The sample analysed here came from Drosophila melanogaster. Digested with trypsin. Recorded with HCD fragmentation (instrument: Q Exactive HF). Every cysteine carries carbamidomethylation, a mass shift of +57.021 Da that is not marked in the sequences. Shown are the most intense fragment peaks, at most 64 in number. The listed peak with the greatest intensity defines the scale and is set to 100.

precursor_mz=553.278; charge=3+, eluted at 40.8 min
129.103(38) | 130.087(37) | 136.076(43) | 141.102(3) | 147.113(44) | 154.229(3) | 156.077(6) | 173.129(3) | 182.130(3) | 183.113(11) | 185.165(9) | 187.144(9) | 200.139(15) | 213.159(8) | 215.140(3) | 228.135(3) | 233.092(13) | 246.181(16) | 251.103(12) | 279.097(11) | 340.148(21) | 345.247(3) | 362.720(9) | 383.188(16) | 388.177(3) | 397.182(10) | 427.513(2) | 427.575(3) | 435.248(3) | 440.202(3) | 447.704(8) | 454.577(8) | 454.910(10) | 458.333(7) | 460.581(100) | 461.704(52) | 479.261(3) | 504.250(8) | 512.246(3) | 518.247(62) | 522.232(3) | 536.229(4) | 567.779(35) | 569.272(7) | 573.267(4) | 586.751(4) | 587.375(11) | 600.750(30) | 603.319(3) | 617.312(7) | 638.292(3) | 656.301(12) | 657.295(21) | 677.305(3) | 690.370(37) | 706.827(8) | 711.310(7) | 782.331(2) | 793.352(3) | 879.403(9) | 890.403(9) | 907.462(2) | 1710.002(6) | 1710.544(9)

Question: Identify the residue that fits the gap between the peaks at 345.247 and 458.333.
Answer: Peak-to-peak difference 113.086; matches leucine or isoleucine (L/I), residue mass 113.084.

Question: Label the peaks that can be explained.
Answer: 129.103 = y1-H2O | 130.087 = y1-NH3 | 136.076 = imm(Y) | 147.113 = y1 | 173.129 = y3^2+ | 246.181 = y2 | 251.103 = a2 | 279.097 = b2 | 345.247 = y3 | 362.720 = y6^2+ | 458.333 = y4 | 460.581 = y12^3+ | 479.261 = int(HELV) | 512.246 = int(PREE) | 536.229 = b9^2+ | 569.272 = int(PREEG) | 587.375 = y5 | 600.750 = b10^2+ | 656.301 = int(PREEGS) | 657.295 = b11^2+ | 690.370 = y12^2+ | 706.827 = b12^2+

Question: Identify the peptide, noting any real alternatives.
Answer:
1. YDPREEGSHELVVK [firm]